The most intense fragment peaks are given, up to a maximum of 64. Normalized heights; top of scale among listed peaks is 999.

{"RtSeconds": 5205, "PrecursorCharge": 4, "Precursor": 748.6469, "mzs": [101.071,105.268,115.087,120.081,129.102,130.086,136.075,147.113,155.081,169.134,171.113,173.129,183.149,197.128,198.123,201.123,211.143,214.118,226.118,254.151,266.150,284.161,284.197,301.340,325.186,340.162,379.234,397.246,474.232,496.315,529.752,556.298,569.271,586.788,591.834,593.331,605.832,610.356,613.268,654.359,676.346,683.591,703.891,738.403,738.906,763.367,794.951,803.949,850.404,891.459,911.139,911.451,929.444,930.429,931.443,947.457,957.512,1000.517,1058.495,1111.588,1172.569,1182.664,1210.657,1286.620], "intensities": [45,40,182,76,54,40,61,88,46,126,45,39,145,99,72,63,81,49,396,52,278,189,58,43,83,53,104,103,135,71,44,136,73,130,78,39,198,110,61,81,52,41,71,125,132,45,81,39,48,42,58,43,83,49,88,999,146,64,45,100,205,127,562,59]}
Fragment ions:
147.113 → y1
676.346 → y6
226.118 → y6+++
763.367 → y7
850.404 → y8
947.457 → y9
474.232 → y9++
1172.569 → y11
586.788 → y11++
1286.620 → y12
891.459 → y17++
211.143 → b2
325.186 → b3
957.512 → b8
1111.588 → b10
556.298 → b10++
1210.657 → b11
605.832 → b11++
654.359 → b12++
703.891 → b13++
803.949 → b15++
129.102 → y1-H2O
130.086 → y1-NH3
929.444 → y9-H2O
930.429 → y9-NH3
1058.495 → y10-NH3
529.752 → y10-NH3++
738.403 → b14-H2O++
794.951 → b15-H2O++
183.149 → a2
1182.664 → a11
155.081 → int. PG
169.134 → int. VP-CO
173.129 → int. SL-CO
197.128 → int. VP
201.123 → int. SL
214.118 → int. NV
254.151 → int. PGV
266.150 → int. PVS-H2O
284.161 → int. PVS
340.162 → int. NPQ
397.246 → int. PVSL
496.315 → int. PVSLV
610.356 → int. PVSLVN
613.268 → int. PSSGHF
101.071 → imm Q
120.081 → imm F
738.906 → b14-H2O++ iso1
Proposed peptide: PLNVFRTEPGVPVSLVNPQPSSGHFSTK (high, 99%)
Molecular formula: C135H211N37O40; Matched intensity: 85%; Backbone bonds with an ion: 15 of 27; Protein match: Leucine--tRNA ligase, cytoplasmic (Lars1, Q8BMJ2); Protein positions: 1059-1086; Measured neutral mass: 2990.558 Da; Residues the ladder does not order: P1-L2, V4-E8, P9-G10, S14-L15, P18-Q19, G23-T27

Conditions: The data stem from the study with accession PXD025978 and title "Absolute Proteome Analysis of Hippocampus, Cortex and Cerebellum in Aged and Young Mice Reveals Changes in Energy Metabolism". The sample derives from Mus musculus. Conditions of this sample: strain: C57BL/10J; extract: SDS lysate, MED FASP LysC and trypsin digest. The digestion used trypsin. Acquisition details: instrument Q Exactive HF, fragmentation HCD.